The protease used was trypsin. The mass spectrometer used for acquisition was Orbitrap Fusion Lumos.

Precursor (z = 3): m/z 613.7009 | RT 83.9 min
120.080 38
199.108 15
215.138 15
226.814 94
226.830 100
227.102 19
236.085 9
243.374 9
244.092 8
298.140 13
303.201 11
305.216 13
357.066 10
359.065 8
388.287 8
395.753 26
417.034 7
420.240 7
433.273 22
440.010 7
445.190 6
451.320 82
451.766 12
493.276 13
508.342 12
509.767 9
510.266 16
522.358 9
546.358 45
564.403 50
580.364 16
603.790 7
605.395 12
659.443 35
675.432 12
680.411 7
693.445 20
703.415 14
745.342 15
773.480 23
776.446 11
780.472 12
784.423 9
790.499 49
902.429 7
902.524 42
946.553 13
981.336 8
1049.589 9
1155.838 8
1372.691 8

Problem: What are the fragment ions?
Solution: y1 +K(tmtpro) (451.320) | y2 +L (564.403) | y3 +E (693.445) | y4 +P (790.499) | y4++ (395.753) | b1 +(tmtpro)-Q (433.273) | b2 +L (546.358) | b3 +L (659.443) | b4 +N (773.480) | b5 +E (902.524) | b6 +F (1049.589) | y3-H2O (675.432) | internal PE-CO (199.108) | internal PE (227.102) | internal NE (244.092) | imm(F) (120.080) | tag ion (305.216)

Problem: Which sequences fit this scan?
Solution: (tmtpro)-QLLNEFPELK(tmtpro), probability 0.99

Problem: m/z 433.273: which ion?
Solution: m/z 433.273 is identified as b1, representing the first residue (Q), charge 1+.